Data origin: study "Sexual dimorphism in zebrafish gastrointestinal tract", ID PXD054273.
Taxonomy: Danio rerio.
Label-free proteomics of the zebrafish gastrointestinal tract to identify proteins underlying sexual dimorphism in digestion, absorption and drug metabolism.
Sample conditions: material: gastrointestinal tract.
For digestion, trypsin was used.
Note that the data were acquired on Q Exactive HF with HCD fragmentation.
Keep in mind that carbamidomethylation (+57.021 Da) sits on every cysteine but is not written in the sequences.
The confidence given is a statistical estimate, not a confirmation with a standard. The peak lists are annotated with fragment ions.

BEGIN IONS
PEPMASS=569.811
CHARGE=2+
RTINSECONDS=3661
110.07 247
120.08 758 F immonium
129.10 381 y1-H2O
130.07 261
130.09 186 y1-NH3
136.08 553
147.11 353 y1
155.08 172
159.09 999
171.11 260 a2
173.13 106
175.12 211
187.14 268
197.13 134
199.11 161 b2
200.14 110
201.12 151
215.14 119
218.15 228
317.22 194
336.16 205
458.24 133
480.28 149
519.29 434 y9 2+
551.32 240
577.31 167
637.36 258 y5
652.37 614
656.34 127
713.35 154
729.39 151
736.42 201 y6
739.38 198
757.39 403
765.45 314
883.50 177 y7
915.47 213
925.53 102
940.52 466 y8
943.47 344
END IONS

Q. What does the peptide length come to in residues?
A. 10 residues long.

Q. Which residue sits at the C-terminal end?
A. K, lysine.

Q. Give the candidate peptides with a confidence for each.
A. TPGFVFETIK
Posterior probability: 99%
Next best: n/a

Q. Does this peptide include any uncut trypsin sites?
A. Missed cleavages: none.